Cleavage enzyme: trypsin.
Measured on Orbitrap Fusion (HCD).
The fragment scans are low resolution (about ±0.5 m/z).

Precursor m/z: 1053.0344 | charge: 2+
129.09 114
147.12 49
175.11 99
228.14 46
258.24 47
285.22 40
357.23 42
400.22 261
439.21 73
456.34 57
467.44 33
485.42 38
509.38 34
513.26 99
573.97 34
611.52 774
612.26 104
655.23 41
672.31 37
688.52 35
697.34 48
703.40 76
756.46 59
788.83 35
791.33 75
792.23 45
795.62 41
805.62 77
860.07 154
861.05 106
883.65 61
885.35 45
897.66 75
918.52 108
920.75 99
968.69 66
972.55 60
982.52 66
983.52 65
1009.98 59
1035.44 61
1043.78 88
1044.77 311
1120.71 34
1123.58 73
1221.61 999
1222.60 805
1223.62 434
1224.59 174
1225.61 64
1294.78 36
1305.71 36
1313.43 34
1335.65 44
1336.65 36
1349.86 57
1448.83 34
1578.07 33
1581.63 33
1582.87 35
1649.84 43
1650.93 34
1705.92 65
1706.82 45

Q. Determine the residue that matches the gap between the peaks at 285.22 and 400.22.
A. The step is 115.00; aspartate (D) has residue mass 115.03 and matches it.

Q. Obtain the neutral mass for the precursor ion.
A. The calculation (m/z − 1.00728) × 2 returns 2104.054 Da.

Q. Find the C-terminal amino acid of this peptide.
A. S, that is, serine.

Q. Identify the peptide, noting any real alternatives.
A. RQDLPSSLPEPETQAPPRS [firm]

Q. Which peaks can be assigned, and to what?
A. 129.09 (a(1)); 285.22 (b(2)); 400.22 (b(3)); 439.21 (y(4)-NH3); 456.34 (y(4)); 485.42 (a(4)); 509.38 (y(5)-H2O); 513.26 (b(4)); 655.23 (y(6)); 697.34 (b(6)); 885.35 (y(8)); 982.52 (y(9)); 1043.78 (precursor-H2O++); 1123.58 (b(10)); 1649.84 (b(15)); 1650.93 (b(15) 13C); 1705.92 (y(16)); 1706.82 (y(16) 13C)

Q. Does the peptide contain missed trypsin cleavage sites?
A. Cleavage did not occur after R1 and R18; the total is 2.

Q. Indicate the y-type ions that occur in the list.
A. y4, y6, y8, y9 and y16.

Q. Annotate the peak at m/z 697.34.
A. The signal at m/z 697.34 corresponds to b(6), namely the first 6 residues (RQDLPS), charge 1+.